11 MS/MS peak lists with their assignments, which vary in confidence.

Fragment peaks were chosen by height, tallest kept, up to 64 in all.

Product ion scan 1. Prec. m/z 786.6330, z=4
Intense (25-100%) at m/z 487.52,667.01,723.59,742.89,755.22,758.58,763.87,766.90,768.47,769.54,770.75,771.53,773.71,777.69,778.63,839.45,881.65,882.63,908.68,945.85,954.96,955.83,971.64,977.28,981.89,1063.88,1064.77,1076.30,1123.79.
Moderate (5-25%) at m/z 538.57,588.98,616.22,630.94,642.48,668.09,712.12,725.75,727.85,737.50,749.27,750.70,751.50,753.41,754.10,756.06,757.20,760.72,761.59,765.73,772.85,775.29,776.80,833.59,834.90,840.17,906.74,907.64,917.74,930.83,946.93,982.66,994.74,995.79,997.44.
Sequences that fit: {"RQEEVPAAHGQESSGLSSGLESSGFESKPR": 0.70, "anything else": 0.30}
Peaks accounted for: {"616.22": "y5", "667.01": "b12++", "754.10": "b14++", "755.22": "y22+++", "882.63": "b17++", "906.74": "y18++", "1063.88": "y21++"}

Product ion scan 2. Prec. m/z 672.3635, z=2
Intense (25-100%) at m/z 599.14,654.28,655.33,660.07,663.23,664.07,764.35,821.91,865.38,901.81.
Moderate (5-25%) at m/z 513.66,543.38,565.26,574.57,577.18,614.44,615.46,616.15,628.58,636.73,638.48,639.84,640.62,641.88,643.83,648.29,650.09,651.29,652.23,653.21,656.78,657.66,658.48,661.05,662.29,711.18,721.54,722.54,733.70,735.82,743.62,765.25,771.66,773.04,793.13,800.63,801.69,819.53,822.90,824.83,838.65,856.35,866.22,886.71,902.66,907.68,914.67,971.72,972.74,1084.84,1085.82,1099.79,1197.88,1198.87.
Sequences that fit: {"AALWDEVADLLK": 0.50, "anything else": 0.50}
Peaks accounted for: {"640.62": "y6-H2O", "663.23": "parent-H2O++", "838.65": "b8-H2O", "971.72": "b9", "972.74": "b9 isotope", "1084.84": "b10", "1085.82": "b10 isotope", "1197.88": "b11", "1198.87": "b11 isotope"}

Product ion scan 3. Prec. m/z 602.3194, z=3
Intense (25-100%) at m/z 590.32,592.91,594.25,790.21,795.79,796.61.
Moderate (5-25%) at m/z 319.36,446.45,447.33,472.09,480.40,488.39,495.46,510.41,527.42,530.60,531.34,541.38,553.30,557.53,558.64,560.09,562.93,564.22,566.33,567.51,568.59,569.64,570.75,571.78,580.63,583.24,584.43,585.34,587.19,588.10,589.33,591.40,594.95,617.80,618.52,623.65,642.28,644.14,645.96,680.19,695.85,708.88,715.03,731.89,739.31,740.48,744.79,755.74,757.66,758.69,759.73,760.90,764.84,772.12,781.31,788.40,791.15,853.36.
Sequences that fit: {"LLYEVPDKESAIQGSR": 0.80, "anything else": 0.20}
Peaks accounted for: {"319.36": "y3", "488.39": "y9++", "588.10": "b10++", "590.32": "a5", "594.25": "y11++", "618.52": "b5", "623.65": "b11++", "644.14": "y12++", "680.19": "b12++", "790.21": "y14++"}

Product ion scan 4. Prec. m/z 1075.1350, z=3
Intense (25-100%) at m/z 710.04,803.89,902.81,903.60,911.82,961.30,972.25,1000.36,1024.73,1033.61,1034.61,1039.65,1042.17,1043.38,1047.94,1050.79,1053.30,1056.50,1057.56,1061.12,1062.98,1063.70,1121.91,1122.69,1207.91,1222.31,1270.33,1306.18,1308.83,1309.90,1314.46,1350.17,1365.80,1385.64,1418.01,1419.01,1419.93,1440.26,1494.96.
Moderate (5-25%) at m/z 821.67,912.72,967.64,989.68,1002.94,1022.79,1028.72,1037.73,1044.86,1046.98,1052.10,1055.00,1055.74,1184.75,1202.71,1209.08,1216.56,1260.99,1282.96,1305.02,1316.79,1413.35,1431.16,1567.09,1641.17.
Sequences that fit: {"EPEVAAGQMNGKDETTAEGTEEQEVDDTSR": 0.60, "anything else": 0.40}
Peaks accounted for: {"1314.46": "y24++", "1365.80": "y12", "1431.16": "b27++"}

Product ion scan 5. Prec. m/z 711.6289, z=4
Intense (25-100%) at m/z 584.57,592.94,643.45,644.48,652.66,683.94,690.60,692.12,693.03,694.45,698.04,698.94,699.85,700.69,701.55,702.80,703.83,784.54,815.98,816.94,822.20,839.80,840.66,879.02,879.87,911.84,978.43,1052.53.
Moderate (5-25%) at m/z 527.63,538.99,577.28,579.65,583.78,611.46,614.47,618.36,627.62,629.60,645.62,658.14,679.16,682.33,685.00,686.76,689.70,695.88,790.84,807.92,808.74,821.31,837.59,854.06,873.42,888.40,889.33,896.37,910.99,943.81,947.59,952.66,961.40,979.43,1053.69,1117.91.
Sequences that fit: {"LPWINYHELPGVGHLLDFVPGLNDK": 0.75, "anything else": 0.25}
Peaks accounted for: {"583.78": "b9++", "643.45": "y6", "644.48": "y6 isotope", "652.66": "b17+++", "790.84": "y15++", "839.80": "y16++", "889.33": "y8", "978.43": "b17++"}

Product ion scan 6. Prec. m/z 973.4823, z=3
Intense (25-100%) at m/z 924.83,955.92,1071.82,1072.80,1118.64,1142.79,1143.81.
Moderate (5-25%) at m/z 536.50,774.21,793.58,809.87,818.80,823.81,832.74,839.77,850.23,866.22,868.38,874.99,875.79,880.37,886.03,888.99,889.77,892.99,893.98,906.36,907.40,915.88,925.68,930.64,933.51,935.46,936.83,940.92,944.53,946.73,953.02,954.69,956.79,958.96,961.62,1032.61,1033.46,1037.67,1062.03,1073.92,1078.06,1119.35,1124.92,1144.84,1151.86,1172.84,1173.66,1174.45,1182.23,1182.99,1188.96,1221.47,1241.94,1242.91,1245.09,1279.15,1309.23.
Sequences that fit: {"GDYKEDDTILVDAELVAPSEDVLQQR": 0.50, "anything else": 0.50}
Peaks accounted for: {"839.77": "b15++", "924.83": "b17++", "1037.67": "b9", "1071.82": "y9", "1072.80": "y9 isotope", "1142.79": "y10", "1143.81": "y10 isotope", "1241.94": "y11", "1242.91": "y11 isotope", "1245.09": "b23++"}

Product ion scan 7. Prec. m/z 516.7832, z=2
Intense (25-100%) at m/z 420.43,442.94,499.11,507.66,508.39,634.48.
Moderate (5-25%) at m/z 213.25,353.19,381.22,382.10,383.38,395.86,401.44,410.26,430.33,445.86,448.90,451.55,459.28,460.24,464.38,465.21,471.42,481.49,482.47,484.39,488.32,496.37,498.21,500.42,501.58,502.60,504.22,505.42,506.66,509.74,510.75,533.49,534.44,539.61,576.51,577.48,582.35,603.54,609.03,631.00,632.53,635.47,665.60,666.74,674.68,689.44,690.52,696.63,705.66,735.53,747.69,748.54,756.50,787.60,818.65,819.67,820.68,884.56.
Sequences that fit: {"EGVITISEGK": 0.50, "anything else": 0.50}
Peaks accounted for: {"420.43": "y4", "482.47": "b5-H2O", "500.42": "b5", "507.66": "parent-H2O++", "533.49": "y5", "534.44": "y5 isotope", "634.48": "y6", "635.47": "y6 isotope", "747.69": "y7"}

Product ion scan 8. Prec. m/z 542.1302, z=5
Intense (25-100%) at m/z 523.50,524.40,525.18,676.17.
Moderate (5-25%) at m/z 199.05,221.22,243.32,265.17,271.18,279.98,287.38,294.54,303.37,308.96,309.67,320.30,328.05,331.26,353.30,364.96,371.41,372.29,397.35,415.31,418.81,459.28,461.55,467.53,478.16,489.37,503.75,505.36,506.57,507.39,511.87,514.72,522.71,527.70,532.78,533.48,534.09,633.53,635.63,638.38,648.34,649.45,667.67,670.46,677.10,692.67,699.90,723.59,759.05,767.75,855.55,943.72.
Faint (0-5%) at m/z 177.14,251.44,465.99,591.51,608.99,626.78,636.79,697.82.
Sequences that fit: unknown

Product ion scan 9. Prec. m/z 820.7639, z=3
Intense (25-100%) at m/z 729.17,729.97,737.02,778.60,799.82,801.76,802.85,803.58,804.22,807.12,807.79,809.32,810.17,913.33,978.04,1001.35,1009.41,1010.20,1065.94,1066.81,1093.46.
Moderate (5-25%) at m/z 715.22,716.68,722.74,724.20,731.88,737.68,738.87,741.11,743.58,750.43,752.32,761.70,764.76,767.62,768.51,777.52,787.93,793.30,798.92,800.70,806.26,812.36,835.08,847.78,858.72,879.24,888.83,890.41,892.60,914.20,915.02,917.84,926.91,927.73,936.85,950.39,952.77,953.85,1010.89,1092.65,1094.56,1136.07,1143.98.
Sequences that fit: no confident match

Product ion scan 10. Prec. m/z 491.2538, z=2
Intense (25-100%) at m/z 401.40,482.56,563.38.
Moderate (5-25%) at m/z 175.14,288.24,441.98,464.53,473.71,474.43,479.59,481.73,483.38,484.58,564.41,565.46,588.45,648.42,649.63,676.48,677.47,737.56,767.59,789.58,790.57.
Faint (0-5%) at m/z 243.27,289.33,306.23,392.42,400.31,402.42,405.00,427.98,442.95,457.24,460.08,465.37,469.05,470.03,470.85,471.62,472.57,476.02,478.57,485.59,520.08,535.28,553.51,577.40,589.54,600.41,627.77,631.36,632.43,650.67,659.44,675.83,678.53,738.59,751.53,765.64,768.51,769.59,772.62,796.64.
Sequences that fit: {"ESSNYLIR": 0.95}
Theoretical neutral mass: 980.4927 Da
Order taken from the database: E1-Y5
Peaks accounted for: {"175.14": "y1", "288.24": "y2", "401.40": "y3", "402.42": "y3 isotope", "482.56": "parent-H2O++", "563.38": "b5-H2O", "676.48": "b6-H2O", "789.58": "b7-H2O", "790.57": "b7-H2O isotope"}

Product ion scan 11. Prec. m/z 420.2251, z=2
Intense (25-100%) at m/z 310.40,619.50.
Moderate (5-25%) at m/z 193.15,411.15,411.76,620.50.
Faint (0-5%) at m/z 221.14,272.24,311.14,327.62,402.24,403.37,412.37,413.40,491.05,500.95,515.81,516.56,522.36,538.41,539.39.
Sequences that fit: unassigned

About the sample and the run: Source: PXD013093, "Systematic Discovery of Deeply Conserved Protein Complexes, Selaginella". Organism of origin: Selaginella moellendorffii. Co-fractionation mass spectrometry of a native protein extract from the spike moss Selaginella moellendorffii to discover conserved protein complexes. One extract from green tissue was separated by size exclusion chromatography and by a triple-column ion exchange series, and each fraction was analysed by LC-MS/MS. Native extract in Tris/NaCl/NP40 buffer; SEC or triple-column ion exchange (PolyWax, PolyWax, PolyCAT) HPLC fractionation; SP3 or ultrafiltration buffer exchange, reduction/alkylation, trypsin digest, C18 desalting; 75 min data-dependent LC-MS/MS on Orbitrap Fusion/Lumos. The peptides come from proteins digested with trypsin. The measurements were made on Orbitrap Fusion Lumos. Fragment masses are of low resolution, good to about 0.5 m/z.